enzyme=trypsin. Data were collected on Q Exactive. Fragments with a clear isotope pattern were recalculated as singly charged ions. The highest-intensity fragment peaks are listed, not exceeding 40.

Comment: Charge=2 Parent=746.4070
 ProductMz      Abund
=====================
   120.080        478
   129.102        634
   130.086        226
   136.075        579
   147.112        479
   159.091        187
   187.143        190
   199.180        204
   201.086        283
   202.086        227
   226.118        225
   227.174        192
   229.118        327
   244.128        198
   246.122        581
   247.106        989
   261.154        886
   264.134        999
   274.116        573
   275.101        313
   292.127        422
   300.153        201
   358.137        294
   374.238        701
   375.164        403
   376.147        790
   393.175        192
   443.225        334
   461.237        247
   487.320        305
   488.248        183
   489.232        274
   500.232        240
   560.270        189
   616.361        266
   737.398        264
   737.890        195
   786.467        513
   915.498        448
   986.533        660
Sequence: QYTLAEAVEILNK, almost certain
Modified residues: none; Monoisotopic mass: 1490.7981 Da; Precursor mass error: +0.9 ppm; Share of listed intensity explained: 71%; Order not shown by the fragments: Q1-Y2, L4-A5, A7-V8
Ions assigned: 147.112 (y1) | 261.154 (y2) | 374.238 (y3) | 487.320 (y4) | 616.361 (y5) | 786.467 (y7) | 915.498 (y8) | 292.127 (b2) | 393.175 (b3) | 129.102 (y1-H2O) | 130.086 (y1-NH3) | 244.128 (y2-NH3) | 274.116 (b2-H2O) | 275.101 (b2-NH3) | 375.164 (b3-H2O) | 376.147 (b3-NH3) | 488.248 (b4-H2O) | 489.232 (b4-NH3) | 560.270 (b5-NH3) | 264.134 (a2) | 737.398 (p-H2O++) | 737.890 (p-NH3++) | 199.180 (internal IL-CO) | 201.086 (internal AE) | 227.174 (internal IL) | 229.118 (internal VE) | 300.153 (internal EAV) | 136.075 (Y immonium)